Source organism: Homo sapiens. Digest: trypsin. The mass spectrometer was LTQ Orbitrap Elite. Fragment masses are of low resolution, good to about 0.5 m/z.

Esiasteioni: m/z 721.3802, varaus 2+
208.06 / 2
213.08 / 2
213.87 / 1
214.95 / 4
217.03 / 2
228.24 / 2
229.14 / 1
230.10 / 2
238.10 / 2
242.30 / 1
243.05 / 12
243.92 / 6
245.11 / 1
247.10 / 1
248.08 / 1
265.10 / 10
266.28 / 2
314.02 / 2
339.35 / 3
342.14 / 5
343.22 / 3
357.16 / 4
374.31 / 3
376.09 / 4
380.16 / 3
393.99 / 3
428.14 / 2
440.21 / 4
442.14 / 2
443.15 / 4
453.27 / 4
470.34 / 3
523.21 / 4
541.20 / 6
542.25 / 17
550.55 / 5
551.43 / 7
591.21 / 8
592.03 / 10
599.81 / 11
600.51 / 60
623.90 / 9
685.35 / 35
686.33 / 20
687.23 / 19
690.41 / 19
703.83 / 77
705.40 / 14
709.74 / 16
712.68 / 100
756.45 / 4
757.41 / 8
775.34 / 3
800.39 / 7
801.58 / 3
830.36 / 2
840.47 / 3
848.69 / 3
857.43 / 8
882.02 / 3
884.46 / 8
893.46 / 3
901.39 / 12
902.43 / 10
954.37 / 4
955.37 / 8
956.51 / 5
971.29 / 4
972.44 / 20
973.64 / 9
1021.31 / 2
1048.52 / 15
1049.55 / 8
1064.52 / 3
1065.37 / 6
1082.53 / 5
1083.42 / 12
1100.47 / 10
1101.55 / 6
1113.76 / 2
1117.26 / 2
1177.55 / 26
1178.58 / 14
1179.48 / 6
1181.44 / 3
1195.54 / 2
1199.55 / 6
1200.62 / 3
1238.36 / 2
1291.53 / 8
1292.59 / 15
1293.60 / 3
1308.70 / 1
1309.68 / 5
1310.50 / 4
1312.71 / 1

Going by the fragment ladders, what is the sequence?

The precursor at m/z 721.3802 with charge 2+ has a neutral mass of 1440.746 Da.

Start at 19.018 (water plus a proton) and follow the y series from the C-terminus:
y2 265.10: +246.08 = a gap that fits D + M, or F + V, or M(+15.99) + V (order open)
y ion 685.35: +420.25 = unidentified residues
y ion 800.39: +115.04 = D
y ion 901.39: +101.00 = T
y ion 972.44: +71.05 = A
y ion 1100.47: +128.03 = K/Q
y ion 1199.55: +99.08 = V
Subtracting the last y ion from MH+: 242.20 = a gap that fits E + L/I, or K/Q + N (order open)

Series: b; read from: N-terminus; start: a proton (1.007):
b2 243.05: +242.04 = a gap that fits E + L/I, or K/Q + N (order open)
b3 342.14: +99.09 = V
b4 470.34: +128.20 = K/Q
b5 541.20: +70.86 = A
b7 757.41: +216.21 = a gap that fits D + T, or E + S (order open)
b9 1048.52: +291.11 = a gap that fits C(+57.02) + M, or K/Q + Y (order open)
b10 1177.55: +129.03 = E
b11 1291.53: +113.98 = N
From the last b ion to the whole peptide (MH+ - H2O): 132.21 = unidentified residues

These singly charged ions give only part of the sequence: <242.04>V(K/Q)ATD<291.11>EN<132.21>.

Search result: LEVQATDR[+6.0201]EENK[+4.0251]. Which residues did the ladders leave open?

LE weighs 242.127, for the gap of 242.04.
R[+6.0201]E weighs 291.164, for the gap of 291.11.
K[+4.0251] weighs 132.120, for the gap of 132.21.
Its calculated mass is 1440.745 Da, and the precursor gives 1440.746.

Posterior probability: 0.99
Fragment assignments:
b2+ 243.05
y2-H2O+ 247.10
y2-NH3+ 248.08
y2+ 265.10
b3+ 342.14
y3-H2O+ 376.09
b4-NH3+ 453.27
b4+ 470.34
b5+ 541.20
y10++ 600.51
y5+ 685.35
y5+ iso1 686.33
precursor-H2O++ 712.68
b7+ 757.41
y6+ 800.39
y6+ iso1 801.58
y7-NH3+ 884.46
y7+ 901.39
y8-H2O+ 954.37
y8-NH3+ 955.37
y8-NH3+ iso1 956.51
y8+ 972.44
y8+ iso1 973.64
b9+ 1048.52
b9+ iso1 1049.55
y9-H2O+ 1082.53
y9-NH3+ 1083.42
y9+ 1100.47
y9+ iso1 1101.55
b10+ 1177.55
b10+ iso1 1178.58
y10+ 1199.55
y10+ iso1 1200.62
b11+ 1291.53